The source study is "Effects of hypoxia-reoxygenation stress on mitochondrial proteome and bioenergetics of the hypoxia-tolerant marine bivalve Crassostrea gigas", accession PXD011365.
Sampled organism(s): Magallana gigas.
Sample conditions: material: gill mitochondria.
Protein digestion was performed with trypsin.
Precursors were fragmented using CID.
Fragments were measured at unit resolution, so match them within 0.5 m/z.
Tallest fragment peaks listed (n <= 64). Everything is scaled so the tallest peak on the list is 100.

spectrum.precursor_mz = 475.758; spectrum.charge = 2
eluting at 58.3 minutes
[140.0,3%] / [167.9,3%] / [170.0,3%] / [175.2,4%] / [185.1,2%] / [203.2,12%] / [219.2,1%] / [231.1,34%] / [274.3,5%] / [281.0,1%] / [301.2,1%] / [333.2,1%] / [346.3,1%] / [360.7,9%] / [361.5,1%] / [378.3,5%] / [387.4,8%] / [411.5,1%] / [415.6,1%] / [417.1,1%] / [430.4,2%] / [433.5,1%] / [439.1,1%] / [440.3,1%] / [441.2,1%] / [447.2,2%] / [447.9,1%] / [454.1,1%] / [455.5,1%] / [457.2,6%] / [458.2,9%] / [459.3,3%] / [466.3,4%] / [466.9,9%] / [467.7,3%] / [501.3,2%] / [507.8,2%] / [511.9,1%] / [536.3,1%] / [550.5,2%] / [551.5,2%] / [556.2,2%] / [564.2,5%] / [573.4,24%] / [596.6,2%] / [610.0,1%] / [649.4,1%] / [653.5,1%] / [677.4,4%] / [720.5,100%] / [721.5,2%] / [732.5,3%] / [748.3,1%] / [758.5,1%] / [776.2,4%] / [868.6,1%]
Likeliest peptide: TEFWIVR (prob. 99%)
Modified residues: none
Bond coverage: 5 of 6
Residues the ladder does not order: T1-E2
Fragment assignments: 175.2 (y1+), 203.2 (a2+), 231.1 (b2+), 274.3 (y2+), 360.7 (y5++), 378.3 (b3+), 387.4 (y3+), 466.9 (prec-H2O++), 564.2 (b4+), 573.4 (y4+), 677.4 (b5+), 720.5 (y5+), 721.5 (y5+ isotope)